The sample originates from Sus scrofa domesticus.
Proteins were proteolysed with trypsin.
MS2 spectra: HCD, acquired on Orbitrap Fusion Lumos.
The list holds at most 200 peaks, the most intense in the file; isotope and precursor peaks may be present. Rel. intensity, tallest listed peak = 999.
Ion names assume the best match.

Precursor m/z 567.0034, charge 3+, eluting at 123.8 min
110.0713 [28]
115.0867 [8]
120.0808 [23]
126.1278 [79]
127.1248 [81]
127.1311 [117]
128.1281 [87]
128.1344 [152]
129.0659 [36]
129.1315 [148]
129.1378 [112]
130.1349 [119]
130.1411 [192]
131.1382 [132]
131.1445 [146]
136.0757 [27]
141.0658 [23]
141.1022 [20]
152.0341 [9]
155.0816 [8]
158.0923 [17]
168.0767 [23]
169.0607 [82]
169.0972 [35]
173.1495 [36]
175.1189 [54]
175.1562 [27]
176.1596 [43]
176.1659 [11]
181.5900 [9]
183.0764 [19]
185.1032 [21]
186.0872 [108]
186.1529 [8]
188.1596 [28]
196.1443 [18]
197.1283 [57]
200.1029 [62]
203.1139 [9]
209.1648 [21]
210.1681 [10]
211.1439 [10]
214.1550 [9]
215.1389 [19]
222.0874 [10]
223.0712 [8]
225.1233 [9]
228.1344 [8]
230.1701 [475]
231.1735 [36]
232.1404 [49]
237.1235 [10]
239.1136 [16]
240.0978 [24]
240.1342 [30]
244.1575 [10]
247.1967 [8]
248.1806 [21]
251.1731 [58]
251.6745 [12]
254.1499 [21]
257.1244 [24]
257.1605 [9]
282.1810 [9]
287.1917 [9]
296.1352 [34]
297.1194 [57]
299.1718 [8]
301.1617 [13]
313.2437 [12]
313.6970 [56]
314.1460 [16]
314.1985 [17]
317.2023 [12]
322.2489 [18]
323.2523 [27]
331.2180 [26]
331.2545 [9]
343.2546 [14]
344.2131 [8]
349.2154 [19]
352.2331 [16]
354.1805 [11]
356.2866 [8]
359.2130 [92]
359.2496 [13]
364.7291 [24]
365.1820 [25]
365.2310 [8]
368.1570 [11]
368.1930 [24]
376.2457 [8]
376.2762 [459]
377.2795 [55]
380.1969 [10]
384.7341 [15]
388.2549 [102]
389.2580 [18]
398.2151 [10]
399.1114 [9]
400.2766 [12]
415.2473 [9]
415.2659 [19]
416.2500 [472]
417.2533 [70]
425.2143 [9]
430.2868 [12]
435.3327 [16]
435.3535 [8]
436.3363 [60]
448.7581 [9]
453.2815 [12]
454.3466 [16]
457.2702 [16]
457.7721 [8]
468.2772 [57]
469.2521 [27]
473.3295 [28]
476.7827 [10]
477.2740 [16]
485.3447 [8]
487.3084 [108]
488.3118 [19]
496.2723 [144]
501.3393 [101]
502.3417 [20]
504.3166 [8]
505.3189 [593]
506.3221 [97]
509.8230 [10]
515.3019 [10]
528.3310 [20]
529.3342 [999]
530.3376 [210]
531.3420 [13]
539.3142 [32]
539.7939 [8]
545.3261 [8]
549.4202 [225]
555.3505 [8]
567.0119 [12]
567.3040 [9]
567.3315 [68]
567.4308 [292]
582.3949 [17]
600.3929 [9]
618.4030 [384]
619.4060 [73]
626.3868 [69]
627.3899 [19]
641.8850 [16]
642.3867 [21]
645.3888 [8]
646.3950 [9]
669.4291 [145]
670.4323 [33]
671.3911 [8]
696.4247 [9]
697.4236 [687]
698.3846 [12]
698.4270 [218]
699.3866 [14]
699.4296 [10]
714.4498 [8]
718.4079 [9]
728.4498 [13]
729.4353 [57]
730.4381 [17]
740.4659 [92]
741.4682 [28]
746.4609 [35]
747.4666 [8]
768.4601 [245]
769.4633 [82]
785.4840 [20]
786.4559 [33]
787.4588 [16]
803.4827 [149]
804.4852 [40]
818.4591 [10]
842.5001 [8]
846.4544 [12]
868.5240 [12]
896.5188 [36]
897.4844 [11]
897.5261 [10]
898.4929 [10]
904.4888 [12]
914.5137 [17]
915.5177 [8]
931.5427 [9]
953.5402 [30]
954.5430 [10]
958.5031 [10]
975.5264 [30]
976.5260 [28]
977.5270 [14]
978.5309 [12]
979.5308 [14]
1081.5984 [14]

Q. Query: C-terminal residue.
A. Lysine, written K.

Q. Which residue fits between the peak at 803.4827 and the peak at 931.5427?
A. That is a gap of 128.0600, so it matches glutamine (Q) (residue mass 128.0586).

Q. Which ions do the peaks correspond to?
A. 376.2762 -> y1, 505.3189 -> y2, 618.4030 -> y3, 746.4609 -> y4, 803.4827 -> y5, 931.5427 -> y6, 416.2500 -> b1, 529.3342 -> b2, 626.3868 -> b3, 697.4236 -> b4, 768.4601 -> b5, 896.5188 -> b6, 953.5402 -> b7, 1081.5984 -> b8, 359.2496 -> y1-NH3, 487.3084 -> y2-H2O, 244.1575 -> y2-H2O^2, 600.3929 -> y3-H2O, 728.4498 -> y4-H2O, 729.4353 -> y4-NH3, 364.7291 -> y4-H2O^2, 786.4559 -> y5-NH3, 914.5137 -> y6-NH3, 457.2702 -> y6-H2O^2, 388.2549 -> a1, 501.3393 -> a2, 669.4291 -> a4, 740.4659 -> a5, 868.5240 -> a6, 141.1022 -> internal PA-CO, 158.0923 -> internal QG-CO, 169.0972 -> internal PA, 186.0872 -> internal QG, 200.1029 -> internal AQ, 211.1439 -> internal LP, 240.1342 -> internal PAA, 257.1244 -> internal AQG, 282.1810 -> internal LPA, 299.1718 -> internal GQL, 314.1460 -> internal QGQ, 368.1930 -> internal PAAQ, 425.2143 -> internal PAAQG, 230.1701 -> cleaved tag, 126.1278 -> reporter ion, 127.1248 -> reporter ion, 127.1311 -> reporter ion, 128.1281 -> reporter ion, 128.1344 -> reporter ion, 129.1315 -> reporter ion, 129.1378 -> reporter ion, 130.1349 -> reporter ion, 130.1411 -> reporter ion, 131.1382 -> reporter ion, 131.1445 -> reporter ion, 231.1735 -> cleaved tag M+1, 365.2310 -> y4-H2O^2 M+1, 377.2795 -> y1 M+1, 389.2580 -> a1 M+1, 417.2533 -> b1 M+1, 457.7721 -> y6-H2O^2 M+1, 488.3118 -> y2-H2O M+1, 502.3417 -> a2 M+1, 506.3221 -> y2 M+1, 530.3376 -> b2 M+1, 531.3420 -> b2 M+2, 619.4060 -> y3 M+1, 627.3899 -> b3 M+1, 670.4323 -> a4 M+1, 698.4270 -> b4 M+1, 699.4296 -> b4 M+2, 730.4381 -> y4-NH3 M+1, 741.4682 -> a5 M+1, 747.4666 -> y4 M+1, 769.4633 -> b5 M+1, 787.4588 -> y5-NH3 M+1, 804.4852 -> y5 M+1, 897.5261 -> b6 M+1, 915.5177 -> y6-NH3 M+1, 954.5430 -> b7 M+1

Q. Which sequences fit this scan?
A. [TMT6plex]-WLPAAQGQLEK[TMT6plex] - 0.99